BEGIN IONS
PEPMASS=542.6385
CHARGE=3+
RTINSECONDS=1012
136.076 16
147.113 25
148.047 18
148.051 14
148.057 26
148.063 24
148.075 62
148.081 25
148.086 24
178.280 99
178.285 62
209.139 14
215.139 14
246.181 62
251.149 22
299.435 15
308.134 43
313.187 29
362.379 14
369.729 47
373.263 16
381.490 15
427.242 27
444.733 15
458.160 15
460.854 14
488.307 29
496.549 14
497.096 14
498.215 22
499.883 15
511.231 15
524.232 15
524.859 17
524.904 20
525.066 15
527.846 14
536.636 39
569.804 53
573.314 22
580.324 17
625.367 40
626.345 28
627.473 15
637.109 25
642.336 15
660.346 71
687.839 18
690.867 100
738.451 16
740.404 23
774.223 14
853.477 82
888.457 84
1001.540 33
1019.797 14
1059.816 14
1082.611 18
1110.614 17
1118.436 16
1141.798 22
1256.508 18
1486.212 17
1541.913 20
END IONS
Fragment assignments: 136.08 is immonium Y | 147.11 is y1 | 246.18 is y2 | 251.15 is internal LH | 313.19 is y5^2+ | 369.73 is y6^2+ | 427.24 is y7^2+ | 444.73 is b8^2+ | 488.31 is y4 | 536.64 is parent-H2O^3+ | 569.80 is b10^2+ | 573.31 is b5 | 625.37 is y5 | 626.35 is b11^2+ | 642.34 is b6-H2O | 660.35 is b6 | 690.87 is b12^2+ | 738.45 is y6 | 740.40 is b13^2+ | 853.48 is y7 | 888.46 is b8 | 1001.54 is b9 | 1110.61 is y10
Proposed peptide: RYPVGSIDLHLEVK, 0.99
Chemical formula: C74H120N20O21
Theoretical neutral mass: 1624.8937 Da
Share of listed intensity explained: 50%
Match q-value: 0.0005
Observed mass: 1624.894 Da
Order not shown by the fragments: R1-V4

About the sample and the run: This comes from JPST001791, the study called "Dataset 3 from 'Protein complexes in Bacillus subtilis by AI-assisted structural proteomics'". Sample from Bacillus subtilis subsp. subtilis str. 168. Recorded for this sample: strain: 168; material: cells, soluble proteome; treatment: in-cell crosslinking with DSSO; extract: crosslinked peptides enriched by cation exchange and size exclusion chromatography. Proteolytic enzyme: trypsin. Spectrometer: Orbitrap Fusion Lumos.